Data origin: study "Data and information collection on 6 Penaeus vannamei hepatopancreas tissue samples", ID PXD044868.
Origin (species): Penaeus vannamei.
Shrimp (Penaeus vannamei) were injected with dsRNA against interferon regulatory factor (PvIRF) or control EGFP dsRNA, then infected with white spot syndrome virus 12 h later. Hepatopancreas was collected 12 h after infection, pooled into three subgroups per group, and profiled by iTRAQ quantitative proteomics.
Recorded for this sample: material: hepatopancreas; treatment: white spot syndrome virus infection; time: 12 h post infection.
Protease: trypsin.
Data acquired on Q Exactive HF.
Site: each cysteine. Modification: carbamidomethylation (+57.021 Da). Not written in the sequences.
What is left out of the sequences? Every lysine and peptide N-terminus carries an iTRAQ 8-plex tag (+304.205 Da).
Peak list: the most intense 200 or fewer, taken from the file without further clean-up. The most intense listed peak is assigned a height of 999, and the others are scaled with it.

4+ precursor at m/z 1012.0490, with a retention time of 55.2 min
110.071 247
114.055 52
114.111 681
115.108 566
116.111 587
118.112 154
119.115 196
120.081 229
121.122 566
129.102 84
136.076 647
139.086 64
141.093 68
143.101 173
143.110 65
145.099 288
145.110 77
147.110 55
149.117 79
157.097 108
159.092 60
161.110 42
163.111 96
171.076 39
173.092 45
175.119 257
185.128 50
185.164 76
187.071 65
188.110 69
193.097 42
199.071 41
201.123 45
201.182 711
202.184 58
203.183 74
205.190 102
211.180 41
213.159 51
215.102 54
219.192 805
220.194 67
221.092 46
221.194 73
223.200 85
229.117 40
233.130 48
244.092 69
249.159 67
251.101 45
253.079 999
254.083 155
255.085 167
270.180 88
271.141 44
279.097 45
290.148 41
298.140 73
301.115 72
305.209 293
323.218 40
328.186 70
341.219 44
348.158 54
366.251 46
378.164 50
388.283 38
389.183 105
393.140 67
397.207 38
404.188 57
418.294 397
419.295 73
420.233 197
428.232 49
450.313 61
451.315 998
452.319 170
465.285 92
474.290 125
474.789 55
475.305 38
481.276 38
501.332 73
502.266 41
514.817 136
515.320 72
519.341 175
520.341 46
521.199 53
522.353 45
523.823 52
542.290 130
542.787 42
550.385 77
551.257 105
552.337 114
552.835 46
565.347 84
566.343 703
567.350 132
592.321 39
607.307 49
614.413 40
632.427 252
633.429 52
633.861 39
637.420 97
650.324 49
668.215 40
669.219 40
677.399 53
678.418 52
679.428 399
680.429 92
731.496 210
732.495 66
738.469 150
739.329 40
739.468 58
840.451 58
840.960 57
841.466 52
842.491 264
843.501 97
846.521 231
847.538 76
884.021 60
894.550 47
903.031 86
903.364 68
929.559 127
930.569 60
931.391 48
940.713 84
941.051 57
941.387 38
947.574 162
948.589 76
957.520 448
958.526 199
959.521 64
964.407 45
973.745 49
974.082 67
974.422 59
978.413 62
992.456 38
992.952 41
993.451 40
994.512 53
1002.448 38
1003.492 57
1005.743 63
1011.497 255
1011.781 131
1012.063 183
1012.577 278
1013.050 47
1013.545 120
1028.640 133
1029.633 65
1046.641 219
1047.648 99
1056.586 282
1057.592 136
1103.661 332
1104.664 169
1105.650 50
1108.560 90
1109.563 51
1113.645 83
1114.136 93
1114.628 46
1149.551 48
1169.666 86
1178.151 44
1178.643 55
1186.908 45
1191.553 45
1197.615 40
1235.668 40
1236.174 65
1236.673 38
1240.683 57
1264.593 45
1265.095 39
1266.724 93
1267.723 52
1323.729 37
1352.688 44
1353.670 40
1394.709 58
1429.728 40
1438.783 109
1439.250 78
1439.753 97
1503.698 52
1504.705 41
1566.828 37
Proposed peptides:
#1 LTIVDTVGYGDQINKEDSFTAIVDYIDK: secure, 99%
Elemental formula: C161[13C]21H290N41[15N]3O58
Calculated mass: 4044.1711 Da
Precursor error: -1.0 ppm
Bonds covered: 22 of 27
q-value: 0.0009
Protein match: Septin (C7M84_023431, A0A3R7QM24)
Location: 45-72
Species: Penaeus vannamei
Measured neutral mass: 4044.167 Da
Order taken from the database: I13-K15, S18-A21
Assignments: 114.111 [reporter ion] | 115.108 [reporter ion] | 116.111 [reporter ion] | 118.112 [reporter ion] | 119.115 [reporter ion] | 121.122 [reporter ion] | 129.102 [int VG-CO] | 136.076 [immonium Y] | 157.097 [int VG] | 173.092 [int TA] | 185.128 [int AI] | 185.164 [int IV-CO] | 193.097 [int GY-CO] | 201.123 [int TV] | 213.159 [int IV] | 215.102 [int VD] | 221.092 [int GY] | 229.117 [int ID] | 244.092 [int DQ] | 251.101 [int DY-CO] | 279.097 [int DY] | 301.115 [int GDQ] | 305.209 [whole tag] | 328.186 [int IVD] | 378.164 [int VDY] | 393.140 [int GYGD] | 418.294 [b1] | 419.295 [b1+i] | 451.315 [y1] | 452.319 [y1+i] | 501.332 [b2-H2O] | 519.341 [b2] | 520.341 [b2+i] | 566.343 [y2] | 567.350 [y2+i] | 614.413 [b3-H2O] | 632.427 [b3] | 633.429 [b3+i] | 679.428 [y3] | 680.429 [y3+i] | 731.496 [b4] | 732.495 [b4+i] | 842.491 [y4] | 843.501 [y4+i] | 846.521 [b5] | 929.559 [b6-H2O] | 930.569 [b6-H2O+i] | 947.574 [b6] | 957.520 [y5] | 958.526 [y5+i] | 959.521 [y5+2i] | 1028.640 [b7-H2O] | 1046.641 [b7] | 1047.648 [b7+i] | 1056.586 [y6] | 1057.592 [y6+i] | 1103.661 [b8] | 1104.664 [b8+i] | 1113.645 [b15²⁺] | 1169.666 [y7] | 1178.151 [b16²⁺] | 1178.643 [b16²⁺+i] | 1235.668 [b17²⁺] | 1236.174 [b17²⁺+i] | 1236.673 [b17²⁺+2i] | 1266.724 [b9] | 1267.723 [b9+i] | 1323.729 [b10] | 1394.709 [b20-NH3²⁺] | 1438.783 [b11] | 1566.828 [b12]